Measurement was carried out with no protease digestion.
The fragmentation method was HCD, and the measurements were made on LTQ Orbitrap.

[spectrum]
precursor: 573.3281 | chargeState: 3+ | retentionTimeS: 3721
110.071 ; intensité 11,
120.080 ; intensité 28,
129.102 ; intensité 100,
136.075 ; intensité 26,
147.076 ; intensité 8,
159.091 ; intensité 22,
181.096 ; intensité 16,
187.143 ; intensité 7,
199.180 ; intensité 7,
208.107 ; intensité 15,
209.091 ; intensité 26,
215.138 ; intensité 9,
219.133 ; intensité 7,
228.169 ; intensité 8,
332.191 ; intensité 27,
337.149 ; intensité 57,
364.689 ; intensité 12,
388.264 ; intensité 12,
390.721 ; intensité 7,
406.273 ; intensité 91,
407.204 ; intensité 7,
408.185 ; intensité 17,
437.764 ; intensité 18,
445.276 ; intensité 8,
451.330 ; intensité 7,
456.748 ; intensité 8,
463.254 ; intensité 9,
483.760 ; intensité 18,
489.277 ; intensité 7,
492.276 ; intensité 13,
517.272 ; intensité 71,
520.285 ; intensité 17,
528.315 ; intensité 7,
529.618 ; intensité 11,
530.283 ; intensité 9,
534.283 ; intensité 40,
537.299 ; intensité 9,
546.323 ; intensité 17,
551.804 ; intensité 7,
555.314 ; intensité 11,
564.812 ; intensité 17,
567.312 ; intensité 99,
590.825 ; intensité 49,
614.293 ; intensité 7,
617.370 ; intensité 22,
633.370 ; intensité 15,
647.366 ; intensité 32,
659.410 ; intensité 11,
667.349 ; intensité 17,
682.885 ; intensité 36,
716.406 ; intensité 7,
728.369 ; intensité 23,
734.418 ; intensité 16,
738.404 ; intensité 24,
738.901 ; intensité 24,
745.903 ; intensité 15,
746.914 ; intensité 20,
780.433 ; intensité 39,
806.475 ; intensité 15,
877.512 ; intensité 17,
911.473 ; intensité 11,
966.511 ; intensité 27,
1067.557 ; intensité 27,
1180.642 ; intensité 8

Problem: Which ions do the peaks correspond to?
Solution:
110.07 → imm H
120.08 → imm F
147.08 → y2
228.17 → b2
332.19 → y4
364.69 → b6++
445.28 → y5
456.75 → b8++
528.32 → y6-H2O
530.28 → b9++
546.32 → y6
659.41 → y7
728.37 → b6
745.90 → y14++
806.48 → y8
877.51 → y9

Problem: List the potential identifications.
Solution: VKEFSHIAFLTIKGAG
Confidence in the match: confident

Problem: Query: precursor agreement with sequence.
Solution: Taking 573.3260 as the calculated m/z, the error equals +3.6 ppm.

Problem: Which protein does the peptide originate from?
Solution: Lysosomal protective protein (CTSA, P10619), residues 441 to 456.